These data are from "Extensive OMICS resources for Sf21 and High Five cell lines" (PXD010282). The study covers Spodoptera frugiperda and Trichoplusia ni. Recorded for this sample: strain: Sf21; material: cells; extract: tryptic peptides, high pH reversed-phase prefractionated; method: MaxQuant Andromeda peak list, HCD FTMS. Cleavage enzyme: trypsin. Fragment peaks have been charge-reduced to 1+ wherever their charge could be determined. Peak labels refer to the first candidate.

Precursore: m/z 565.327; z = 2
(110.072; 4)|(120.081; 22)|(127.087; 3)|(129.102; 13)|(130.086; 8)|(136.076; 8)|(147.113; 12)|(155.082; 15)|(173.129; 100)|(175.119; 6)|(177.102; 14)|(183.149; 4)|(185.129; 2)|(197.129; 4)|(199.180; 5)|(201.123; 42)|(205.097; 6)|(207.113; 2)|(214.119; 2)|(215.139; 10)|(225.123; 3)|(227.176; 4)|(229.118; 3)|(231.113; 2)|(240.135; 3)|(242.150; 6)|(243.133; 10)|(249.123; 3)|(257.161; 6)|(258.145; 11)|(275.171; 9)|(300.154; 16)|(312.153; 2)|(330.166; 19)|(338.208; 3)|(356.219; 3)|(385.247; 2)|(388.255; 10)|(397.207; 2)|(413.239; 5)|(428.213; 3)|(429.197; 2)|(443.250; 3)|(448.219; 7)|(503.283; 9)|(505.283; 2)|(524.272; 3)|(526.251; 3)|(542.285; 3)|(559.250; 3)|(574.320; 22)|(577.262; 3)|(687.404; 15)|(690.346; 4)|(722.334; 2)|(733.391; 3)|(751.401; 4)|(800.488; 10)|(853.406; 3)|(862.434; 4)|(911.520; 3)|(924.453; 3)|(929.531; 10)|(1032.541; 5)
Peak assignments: 147.113 [y1]; 275.171 [y2]; 388.255 [y3]; 503.283 [y4]; 574.320 [y5]; 687.404 [y6]; 800.488 [y7]; 929.531 [y8]; 201.123 [b2]; 330.166 [b3]; 443.250 [b4]; 129.102 [y1-H2O]; 130.086 [y1-NH3]; 257.161 [y2-H2O]; 258.145 [y2-NH3]; 911.520 [y8-H2O]; 312.153 [b3-H2O]; 173.129 [a2]; 185.129 [int. IA]; 199.180 [int. LI-CO]; 215.139 [int. LE-CO]; 225.123 [int. LE-H2O]; 227.176 [int. LI]; 229.118 [int. DL]; 242.150 [int. LQ]; 243.133 [int. LE]; 300.154 [int. IAD]; 338.208 [int. LEL-H2O]; 356.219 [int. LEL]; 413.239 [int. LIAD]; 428.213 [int. ADLQ]
Best match: SLELIADLQK (confidence 99%)
Matched intensity: 71% | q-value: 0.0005 | Order taken from the database: S1-L2